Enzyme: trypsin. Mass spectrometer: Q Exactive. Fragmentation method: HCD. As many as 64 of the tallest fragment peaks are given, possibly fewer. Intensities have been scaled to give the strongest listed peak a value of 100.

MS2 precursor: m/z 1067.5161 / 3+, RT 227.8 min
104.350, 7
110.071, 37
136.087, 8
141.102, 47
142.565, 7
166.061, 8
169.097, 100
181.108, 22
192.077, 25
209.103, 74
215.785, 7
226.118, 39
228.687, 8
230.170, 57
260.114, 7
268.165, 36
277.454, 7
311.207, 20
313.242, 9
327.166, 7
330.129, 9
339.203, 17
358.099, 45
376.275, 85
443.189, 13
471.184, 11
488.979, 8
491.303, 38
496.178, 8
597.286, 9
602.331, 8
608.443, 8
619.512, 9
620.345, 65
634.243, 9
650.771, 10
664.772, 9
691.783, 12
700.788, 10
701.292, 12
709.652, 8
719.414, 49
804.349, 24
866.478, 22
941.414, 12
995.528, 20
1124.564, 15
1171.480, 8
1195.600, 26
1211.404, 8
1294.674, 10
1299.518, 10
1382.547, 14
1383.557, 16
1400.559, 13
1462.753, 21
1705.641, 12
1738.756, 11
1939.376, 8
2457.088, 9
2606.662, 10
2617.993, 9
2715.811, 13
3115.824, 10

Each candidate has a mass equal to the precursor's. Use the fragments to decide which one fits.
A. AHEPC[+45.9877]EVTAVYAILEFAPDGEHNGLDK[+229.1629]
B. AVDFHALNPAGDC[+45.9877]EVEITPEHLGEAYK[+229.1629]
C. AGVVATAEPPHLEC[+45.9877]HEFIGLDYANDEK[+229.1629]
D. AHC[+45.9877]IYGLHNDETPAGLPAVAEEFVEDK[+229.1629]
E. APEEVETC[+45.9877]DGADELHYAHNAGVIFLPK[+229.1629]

D, that is, AHC[+45.9877]IYGLHNDETPAGLPAVAEEFVEDK[+229.1629]. Number of matched b and y ions: 3 for A, 1 for B, 2 for C, 20 for D and 2 for E.

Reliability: confident
Ions assigned: 110.071 immonium H, 141.102 internal PA-CO, 169.097 internal PA, 181.108 a2, 209.103 b2, 226.118 internal PAG, 230.170 intact tag, 268.165 internal GLP, 327.166 internal TPAG, 330.129 internal AEE, 339.203 internal PAGL, 358.099 b3, 376.275 y1, 443.189 a4, 471.184 b4, 491.303 y2, 496.178 internal HNDE, 597.286 internal PAVAEE, 602.331 y3-H2O, 620.345 y3, 634.243 b5, 691.783 b12-H2O++, 700.788 b12++, 701.292 b12++ M+1, 719.414 y4, 804.349 b7, 866.478 y5, 941.414 b8, 995.528 y6, 1124.564 y7, 1195.600 y8, 1294.674 y9, 1299.518 b11, 1382.547 b12-H2O, 1383.557 b12-NH3, 1400.559 b12, 1462.753 y11, 1738.756 b16